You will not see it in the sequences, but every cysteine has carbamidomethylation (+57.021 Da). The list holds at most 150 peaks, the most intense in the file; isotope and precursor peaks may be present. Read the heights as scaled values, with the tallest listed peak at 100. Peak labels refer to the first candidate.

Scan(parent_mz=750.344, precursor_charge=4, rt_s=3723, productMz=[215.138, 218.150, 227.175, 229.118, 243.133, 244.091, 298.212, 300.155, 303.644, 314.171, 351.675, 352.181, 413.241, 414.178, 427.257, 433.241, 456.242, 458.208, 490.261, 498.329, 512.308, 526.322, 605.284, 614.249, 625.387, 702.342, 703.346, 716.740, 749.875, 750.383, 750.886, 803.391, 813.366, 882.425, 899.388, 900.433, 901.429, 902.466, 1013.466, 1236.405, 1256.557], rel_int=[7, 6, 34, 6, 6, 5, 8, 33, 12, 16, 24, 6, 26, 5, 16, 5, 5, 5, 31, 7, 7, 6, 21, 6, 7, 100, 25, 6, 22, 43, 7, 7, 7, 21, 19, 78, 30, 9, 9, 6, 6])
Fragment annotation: 218.150 (y(2) +AK), 433.241 (y(5) +SGA), 490.261 (y(6) +G), 605.284 (y(7) +D), 702.342 (y(8) +P), 351.675 (y(8)++), 803.391 (y(9) +T), 900.433 (y(10) +P), 227.175 (b(2) +IL), 298.212 (b(3) +A), 427.257 (b(4) +E), 526.322 (b(5) +V), 625.387 (b(6) +V), 882.425 (y(10)-H2O), 498.329 (a(5)), 229.118 (internal EV), 300.155 (internal AEV), 314.171 (internal LAE), 413.241 (internal LAEV), 703.346 (y(8) iso1), 901.429 (y(10) iso1)
Peptide: ILAEVVGYGSNCDAYHM(+15.99)TTPTPDGSGAAK, probability 90%
PTMs: oxidation on M17 | Calculated monoisotopic mass: 2997.3484 Da | Explained intensity: 72% | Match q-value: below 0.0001 | Protein match: 3-oxoacyl-[acyl-carrier-protein] synthase 2 (fabF, A0AAX1K2D4) | Residues: 253-281 | Taxon: Streptococcus mutans | Order not shown by the fragments: G7-T19, S25-A27, A28-K29

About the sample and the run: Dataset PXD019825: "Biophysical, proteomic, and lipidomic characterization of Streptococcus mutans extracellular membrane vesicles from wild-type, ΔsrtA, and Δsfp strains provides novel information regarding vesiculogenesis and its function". In terms of species, the sample is from Streptococcus mutans serotype C. Experimental condition: material: cytoplasmic membrane; medium: Terleckyj defined medium; genotype: srtA deletion. The protease here was trypsin. For these measurements the instrument was Q Exactive HF.